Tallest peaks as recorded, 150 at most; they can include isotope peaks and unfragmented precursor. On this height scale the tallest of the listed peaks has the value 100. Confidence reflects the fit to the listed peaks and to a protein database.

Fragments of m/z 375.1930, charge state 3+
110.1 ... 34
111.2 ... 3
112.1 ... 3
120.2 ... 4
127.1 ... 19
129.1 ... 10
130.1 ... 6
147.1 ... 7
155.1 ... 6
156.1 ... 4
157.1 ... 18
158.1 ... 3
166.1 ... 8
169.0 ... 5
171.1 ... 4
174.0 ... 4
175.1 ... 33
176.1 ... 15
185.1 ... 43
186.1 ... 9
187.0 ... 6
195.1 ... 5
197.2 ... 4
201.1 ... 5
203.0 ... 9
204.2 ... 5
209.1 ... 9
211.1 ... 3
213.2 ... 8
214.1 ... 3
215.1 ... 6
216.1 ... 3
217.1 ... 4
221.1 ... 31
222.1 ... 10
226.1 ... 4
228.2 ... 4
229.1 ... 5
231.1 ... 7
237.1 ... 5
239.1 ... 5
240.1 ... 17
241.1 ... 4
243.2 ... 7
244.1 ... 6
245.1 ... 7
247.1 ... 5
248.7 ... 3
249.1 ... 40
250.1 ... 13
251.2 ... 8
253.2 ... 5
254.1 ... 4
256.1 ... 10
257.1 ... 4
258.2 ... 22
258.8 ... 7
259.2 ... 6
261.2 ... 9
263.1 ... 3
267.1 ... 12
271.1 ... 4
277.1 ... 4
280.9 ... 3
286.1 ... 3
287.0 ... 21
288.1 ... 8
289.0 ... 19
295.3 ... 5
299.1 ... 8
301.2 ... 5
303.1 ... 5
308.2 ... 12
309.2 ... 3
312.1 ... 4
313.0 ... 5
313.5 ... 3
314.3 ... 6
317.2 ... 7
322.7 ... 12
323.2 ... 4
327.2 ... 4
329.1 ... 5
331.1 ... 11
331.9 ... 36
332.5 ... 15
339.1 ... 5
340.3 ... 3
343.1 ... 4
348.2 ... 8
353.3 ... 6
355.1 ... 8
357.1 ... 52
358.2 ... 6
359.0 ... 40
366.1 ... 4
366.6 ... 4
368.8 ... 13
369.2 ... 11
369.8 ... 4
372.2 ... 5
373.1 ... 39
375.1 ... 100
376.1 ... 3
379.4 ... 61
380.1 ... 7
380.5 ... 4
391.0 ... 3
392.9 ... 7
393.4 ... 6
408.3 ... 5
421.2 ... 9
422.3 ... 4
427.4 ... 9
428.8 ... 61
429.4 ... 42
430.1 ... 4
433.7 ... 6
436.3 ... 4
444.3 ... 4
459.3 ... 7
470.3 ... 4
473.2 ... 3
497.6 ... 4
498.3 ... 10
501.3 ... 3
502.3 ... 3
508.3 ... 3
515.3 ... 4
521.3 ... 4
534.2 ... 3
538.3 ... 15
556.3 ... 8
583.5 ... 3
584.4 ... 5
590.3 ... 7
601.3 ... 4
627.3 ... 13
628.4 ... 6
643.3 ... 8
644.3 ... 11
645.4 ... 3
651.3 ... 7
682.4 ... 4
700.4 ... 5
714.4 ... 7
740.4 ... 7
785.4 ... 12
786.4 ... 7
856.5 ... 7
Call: QEKQ(deam)ELYGK [probable]; else Q(deam)EKQELYGK [outside chance]
Same sequence; the site is what is uncertain.
Modified residues: deamidation on Q4
Calculated monoisotopic mass: 1122.5557 Da
Precursor mass error: +1.3 ppm
Intensity explained: 8%
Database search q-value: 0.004
Precursor neutral mass: 1122.557 Da
Order taken from the database: Q1-E2, K3-Q4, Y7-G8
Peak annotations (best match): 379.4 [b6++], 258.2 [b2 or b4++], 322.7 [b5++], 644.3 [b5], 147.1 [y1], 433.7 [y7++], 515.3 [b4], 645.4 [b5 isotope]

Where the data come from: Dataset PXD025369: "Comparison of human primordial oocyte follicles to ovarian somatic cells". In terms of species, the sample is from Homo sapiens. Sample details: clinical group: ovarian surgery patients. The proteins had been digested by trypsin. The instrument was Orbitrap Eclipse, and the fragmentation method was HCD. Fragments were measured at unit resolution, so match them within 0.5 m/z.